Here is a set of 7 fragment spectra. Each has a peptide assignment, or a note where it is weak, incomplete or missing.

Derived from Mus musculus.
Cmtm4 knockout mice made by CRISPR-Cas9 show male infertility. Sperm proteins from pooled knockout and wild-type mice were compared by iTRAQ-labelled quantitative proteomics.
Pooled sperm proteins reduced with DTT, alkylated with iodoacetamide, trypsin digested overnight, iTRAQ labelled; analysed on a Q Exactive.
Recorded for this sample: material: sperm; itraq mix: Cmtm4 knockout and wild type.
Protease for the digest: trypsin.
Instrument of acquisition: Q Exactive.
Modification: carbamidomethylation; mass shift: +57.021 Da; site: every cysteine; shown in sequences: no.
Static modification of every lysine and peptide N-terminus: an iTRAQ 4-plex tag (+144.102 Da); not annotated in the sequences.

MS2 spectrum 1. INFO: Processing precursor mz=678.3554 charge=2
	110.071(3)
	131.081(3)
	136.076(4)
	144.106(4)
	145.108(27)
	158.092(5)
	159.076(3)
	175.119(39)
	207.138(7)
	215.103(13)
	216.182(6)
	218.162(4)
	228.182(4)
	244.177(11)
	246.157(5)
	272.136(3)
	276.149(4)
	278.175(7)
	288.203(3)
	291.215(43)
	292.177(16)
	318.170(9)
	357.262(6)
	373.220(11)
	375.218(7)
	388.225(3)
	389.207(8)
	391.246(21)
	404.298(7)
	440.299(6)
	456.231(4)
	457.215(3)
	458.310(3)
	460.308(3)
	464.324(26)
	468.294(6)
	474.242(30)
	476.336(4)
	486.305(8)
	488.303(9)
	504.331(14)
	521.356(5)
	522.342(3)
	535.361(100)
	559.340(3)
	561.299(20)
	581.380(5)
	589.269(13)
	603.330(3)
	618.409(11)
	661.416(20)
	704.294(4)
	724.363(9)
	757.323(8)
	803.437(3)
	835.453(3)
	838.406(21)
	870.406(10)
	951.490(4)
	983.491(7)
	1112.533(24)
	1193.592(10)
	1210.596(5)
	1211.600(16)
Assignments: 175.119 y1 +R, 474.242 y4 +QGN, 589.269 y5 +D, 757.323 y7 +AN(-nh3), 870.406 y8 +I, 983.491 y9 +I, 1112.533 y10 +E, 244.177 b1 +V, 373.220 b2 +E, 486.305 b3 +I, 158.092 y1-NH3, 272.136 y2-NH3, 456.231 y4-H2O, 457.215 y4-NH3, 468.294 b3-H2O, 581.380 b4-H2O, 216.182 a1, 458.310 a3, 145.108 cleaved tag
Candidate peptides:
1. VEIIAN(-nh3)DQGNR (confidence 70%)

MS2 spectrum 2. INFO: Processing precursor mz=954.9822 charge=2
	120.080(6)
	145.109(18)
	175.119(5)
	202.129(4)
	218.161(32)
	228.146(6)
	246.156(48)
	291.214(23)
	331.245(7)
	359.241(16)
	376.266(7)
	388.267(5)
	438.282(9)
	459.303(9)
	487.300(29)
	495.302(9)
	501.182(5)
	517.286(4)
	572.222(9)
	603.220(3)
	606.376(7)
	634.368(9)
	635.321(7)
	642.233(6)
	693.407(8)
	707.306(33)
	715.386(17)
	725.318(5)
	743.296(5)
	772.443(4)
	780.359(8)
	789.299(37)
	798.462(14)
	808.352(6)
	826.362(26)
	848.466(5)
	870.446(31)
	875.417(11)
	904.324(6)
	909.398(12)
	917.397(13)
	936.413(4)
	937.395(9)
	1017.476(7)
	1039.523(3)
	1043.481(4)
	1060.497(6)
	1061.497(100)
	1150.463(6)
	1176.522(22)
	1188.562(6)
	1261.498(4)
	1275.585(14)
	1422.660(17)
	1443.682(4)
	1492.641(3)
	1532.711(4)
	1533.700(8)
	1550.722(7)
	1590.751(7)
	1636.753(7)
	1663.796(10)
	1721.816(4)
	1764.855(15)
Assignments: 291.214 y1 +K, 438.282 y2 +F, 495.302 y3 +G, 693.407 y5 +PT, 1039.523 y7 +WC, 1176.522 y8 +D(na), 1275.585 y9 +V, 1422.660 y10 +F, 1550.722 y11 +Q, 1663.796 y12 +I, 246.156 b1 +T, 359.241 b2 +I, 487.300 b3 +Q, 634.368 b4 +F, 870.446 b6 +VD(na), 1532.711 y11-H2O, 1533.700 y11-NH3, 218.161 a1, 331.245 a2, 459.303 a3, 606.376 a4, 120.080 immonium F, 145.109 cleaved tag
Candidate peptides:
1. TIQFVDWCPTGFK, carrying a sodium ion in place of a proton (+21.982 Da) at an undetermined site (confidence 90%)

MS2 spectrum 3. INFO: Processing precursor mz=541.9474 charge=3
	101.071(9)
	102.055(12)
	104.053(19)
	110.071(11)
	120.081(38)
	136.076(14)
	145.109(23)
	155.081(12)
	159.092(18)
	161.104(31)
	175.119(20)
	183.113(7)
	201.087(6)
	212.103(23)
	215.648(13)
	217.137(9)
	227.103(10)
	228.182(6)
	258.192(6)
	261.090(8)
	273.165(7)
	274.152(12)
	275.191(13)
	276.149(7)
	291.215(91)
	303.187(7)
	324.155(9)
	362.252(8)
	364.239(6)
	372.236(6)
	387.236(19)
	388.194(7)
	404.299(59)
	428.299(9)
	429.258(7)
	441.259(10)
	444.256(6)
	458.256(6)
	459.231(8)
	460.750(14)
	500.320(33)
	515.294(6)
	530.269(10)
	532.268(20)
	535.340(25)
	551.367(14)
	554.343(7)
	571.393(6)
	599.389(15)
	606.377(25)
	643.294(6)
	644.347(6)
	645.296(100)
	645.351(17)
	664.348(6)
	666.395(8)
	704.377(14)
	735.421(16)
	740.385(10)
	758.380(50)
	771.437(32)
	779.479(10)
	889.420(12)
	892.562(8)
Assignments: 291.215 y1 +K, 404.299 y2 +L, 535.340 y3 +M, 606.377 y4 +A, 735.421 y5 +E, 273.165 b1 +Q, 388.194 b2 +N(deam), 459.231 b3 +A, 530.269 b4 +A, 645.296 b5 +D, 758.380 b6 +I, 889.420 b7 +M, 201.087 int. EA, 261.090 int. ME, 101.071 immonium Q, 102.055 immonium E, 104.053 immonium M, 145.109 cleaved tag
Candidate peptides:
1. QN(deam)AADIMEAMLK (confidence 70%)
2. Q(deam)NAADIMEAMLK (confidence 25%)
Localization is not certain.

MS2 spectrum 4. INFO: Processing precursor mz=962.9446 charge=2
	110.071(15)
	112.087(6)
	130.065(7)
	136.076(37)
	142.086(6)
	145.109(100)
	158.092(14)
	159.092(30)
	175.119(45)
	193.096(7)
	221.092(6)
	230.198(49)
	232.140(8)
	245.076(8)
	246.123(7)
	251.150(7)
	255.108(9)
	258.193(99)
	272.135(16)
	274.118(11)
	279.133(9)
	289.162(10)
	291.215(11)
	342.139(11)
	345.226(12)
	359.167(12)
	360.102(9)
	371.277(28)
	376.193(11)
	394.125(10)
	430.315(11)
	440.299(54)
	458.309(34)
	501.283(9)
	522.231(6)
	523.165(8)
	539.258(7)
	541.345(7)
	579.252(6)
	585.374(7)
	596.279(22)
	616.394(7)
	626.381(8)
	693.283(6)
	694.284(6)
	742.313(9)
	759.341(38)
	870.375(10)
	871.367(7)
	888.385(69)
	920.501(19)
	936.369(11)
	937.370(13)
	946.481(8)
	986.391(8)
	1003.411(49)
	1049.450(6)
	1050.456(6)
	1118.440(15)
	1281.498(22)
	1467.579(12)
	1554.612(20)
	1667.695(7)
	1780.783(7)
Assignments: 175.119 y1 +R, 289.162 y2 +N, 376.193 y3 +S, 539.258 y4 +Y, 596.279 y5 +G, 759.341 y6 +Y, 888.385 y7 +E, 1003.411 y8 +N(deam), 1118.440 y9 +D, 1281.498 y10 +Y, 1467.579 y11 +W, 1554.612 y12 +S, 1667.695 y13 +I, 258.193 b1 +L, 371.277 b2 +I, 458.309 b3 +S, 158.092 y1-NH3, 272.135 y2-NH3, 359.167 y3-NH3, 522.231 y4-NH3, 579.252 y5-NH3, 742.313 y6-NH3, 870.375 y7-H2O, 986.391 y8-NH3, 440.299 b3-H2O, 626.381 b4-H2O, 230.198 a1, 430.315 a3, 193.096 int. YG-CO, 221.092 int. YG, 245.076 int. N(deam)E, 246.123 int. SW-CO, 274.118 int. SW, 360.102 int. DN(deam)E, 394.125 int. YDN(deam), 523.165 int. YDN(deam)E, 112.087 immonium R-NH3, 136.076 immonium Y, 159.092 immonium W, 145.109 cleaved tag
Candidate peptides:
1. LISWYDN(deam)EYGYSNR (confidence 99%)
Modified residues: deamidation on N7

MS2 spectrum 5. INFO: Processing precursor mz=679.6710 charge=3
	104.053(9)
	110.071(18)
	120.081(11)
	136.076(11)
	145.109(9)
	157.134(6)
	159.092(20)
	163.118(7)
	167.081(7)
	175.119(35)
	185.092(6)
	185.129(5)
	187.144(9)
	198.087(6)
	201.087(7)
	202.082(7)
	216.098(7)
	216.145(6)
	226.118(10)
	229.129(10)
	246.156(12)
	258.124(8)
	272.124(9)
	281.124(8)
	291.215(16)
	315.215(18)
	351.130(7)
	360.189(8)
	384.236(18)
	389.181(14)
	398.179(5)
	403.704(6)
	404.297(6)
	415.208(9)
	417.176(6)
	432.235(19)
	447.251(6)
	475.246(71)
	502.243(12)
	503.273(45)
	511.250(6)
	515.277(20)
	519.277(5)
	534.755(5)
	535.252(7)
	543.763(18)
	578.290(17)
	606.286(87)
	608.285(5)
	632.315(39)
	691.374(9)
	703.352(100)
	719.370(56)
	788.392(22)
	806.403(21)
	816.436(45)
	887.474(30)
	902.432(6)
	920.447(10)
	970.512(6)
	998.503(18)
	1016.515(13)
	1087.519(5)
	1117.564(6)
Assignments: 175.119 y1 +R, 246.156 y2 +A, 432.235 y3 +W, 503.273 y4 +A, 632.315 y5 +E, 703.352 y6 +A, 816.436 y7 +I, 887.474 y8 +A, 1016.515 y9 +T(fo), 1117.564 y10 +T, 216.145 b1 +A, 315.215 b2 +V, 475.246 b3 +C, 606.286 b4 +M, 719.370 b5 +L, 806.403 b6 +S, 920.447 b7 +N, 229.129 y2-NH3, 415.208 y3-NH3, 998.503 y9-H2O, 788.392 b6-H2O, 902.432 b7-H2O, 447.251 a3, 578.290 a4, 691.374 a5, 157.134 int. AI-CO, 185.129 int. AI, 198.087 int. NT-H2O, 201.087 int. T(fo)A, 202.082 int. SN, 216.098 int. NT, 258.124 int. AW, 272.124 int. AEA, 104.053 immonium M, 159.092 immonium W, 145.109 cleaved tag
Candidate peptides:
1. AVCMLSNTT(fo)AIAEAWAR (confidence 90%)
Modified residues: formylation on T9

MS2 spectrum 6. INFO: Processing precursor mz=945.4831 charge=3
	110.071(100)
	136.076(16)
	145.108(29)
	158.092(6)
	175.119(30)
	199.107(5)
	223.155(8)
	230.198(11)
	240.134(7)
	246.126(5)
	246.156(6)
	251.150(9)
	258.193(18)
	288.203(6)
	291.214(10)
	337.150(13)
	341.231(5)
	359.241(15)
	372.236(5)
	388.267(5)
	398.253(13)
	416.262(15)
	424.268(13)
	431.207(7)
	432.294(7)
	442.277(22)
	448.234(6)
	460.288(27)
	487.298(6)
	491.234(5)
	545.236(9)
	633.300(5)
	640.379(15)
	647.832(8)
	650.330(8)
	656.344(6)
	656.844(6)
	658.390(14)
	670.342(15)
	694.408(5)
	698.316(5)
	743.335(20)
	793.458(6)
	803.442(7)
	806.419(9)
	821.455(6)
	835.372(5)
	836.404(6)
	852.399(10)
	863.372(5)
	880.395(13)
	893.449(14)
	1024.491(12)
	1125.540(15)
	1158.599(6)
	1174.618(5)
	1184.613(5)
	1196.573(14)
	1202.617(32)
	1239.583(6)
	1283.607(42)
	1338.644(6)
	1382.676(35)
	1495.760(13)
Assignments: no assignments
Candidate peptides: none found

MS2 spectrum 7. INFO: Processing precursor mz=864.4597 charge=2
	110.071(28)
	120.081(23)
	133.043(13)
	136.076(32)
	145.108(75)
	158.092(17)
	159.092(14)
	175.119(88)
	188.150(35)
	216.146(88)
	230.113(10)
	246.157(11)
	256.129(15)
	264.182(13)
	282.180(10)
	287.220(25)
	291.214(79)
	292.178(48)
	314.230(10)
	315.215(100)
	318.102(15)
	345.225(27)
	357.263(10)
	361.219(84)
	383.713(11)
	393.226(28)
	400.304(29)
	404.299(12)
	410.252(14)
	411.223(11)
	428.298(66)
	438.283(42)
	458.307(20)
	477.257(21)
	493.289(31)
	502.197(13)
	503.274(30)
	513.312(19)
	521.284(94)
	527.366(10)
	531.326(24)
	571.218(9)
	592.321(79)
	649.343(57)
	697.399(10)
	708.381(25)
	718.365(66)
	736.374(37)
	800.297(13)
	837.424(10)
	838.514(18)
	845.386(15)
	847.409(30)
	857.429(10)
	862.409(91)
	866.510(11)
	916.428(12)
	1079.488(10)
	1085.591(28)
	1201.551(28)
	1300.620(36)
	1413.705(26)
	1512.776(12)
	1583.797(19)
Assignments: 175.119 y1 +R, 361.219 y3 +SV, 862.409 y8, 1201.551 y11 +D(-h2o)LE, 1300.620 y12 +V, 1413.705 y13 +L, 1512.776 y14 +V, 216.146 b1 +A, 315.215 b2 +V, 428.298 b3 +L, 527.366 b4 +V, 866.510 b7 +D(-h2o)LE, 158.092 y1-NH3, 845.386 y8-NH3, 188.150 a1, 287.220 a2, 400.304 a3, 838.514 a7, 256.129 int. PGT, 502.197 int. PGTMD, 145.108 cleaved tag
Candidate peptides:
1. AVLVD(-h2o)LEPGTMDSVR (confidence 65%)
2. AVLVDLE(-h2o)PGTMDSVR (confidence 25%)
Localization is not certain.